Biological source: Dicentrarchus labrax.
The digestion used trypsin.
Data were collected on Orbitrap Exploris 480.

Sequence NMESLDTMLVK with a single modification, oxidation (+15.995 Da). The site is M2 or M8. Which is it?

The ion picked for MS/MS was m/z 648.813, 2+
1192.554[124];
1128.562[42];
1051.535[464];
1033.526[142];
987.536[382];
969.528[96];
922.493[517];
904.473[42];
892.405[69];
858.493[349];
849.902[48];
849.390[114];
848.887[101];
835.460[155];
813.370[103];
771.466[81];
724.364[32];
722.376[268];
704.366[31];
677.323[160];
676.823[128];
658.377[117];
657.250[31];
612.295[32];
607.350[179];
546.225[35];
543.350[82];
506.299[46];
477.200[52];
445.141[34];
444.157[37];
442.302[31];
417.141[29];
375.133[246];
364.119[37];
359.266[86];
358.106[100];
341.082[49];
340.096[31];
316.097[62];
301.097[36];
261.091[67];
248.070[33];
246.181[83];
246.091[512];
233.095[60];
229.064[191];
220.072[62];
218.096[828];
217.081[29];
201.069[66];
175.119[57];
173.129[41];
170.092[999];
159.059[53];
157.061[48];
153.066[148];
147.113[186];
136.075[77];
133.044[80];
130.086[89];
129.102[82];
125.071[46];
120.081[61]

The ion evidence from b2 at 246.091, y8 at 922.493 and y9 at 1051.535 matches a modified M8 and not a modification on M2. The peptide is NMESLDTM[Oxidation]LVK; the site is M8.

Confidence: 99%
Ion assignments:
129.102  y1-H2O
130.086  y1-NH3
147.113  y1
217.081  internal ES
218.096  a2
229.064  b2-NH3
233.095  internal ME-CO
246.091  b2
246.181  y2
261.091  internal ME
358.106  b3-NH3
359.266  y3
364.119  internal DTM[Oxidation]
375.133  b3
442.302  y4-CH4SO
444.157  b4-H2O
445.141  b4-NH3
477.200  internal LDTM[Oxidation]
506.299  y4
543.350  y5-CH4SO
607.350  y5
658.377  y6-CH4SO
704.366  y6-H2O
722.376  y6
771.466  y7-CH4SO
835.460  y7
858.493  y8-CH4SO
904.473  y8-H2O
922.493  y8
987.536  y9-CH4SO
1033.526  y9-H2O
1051.535  y9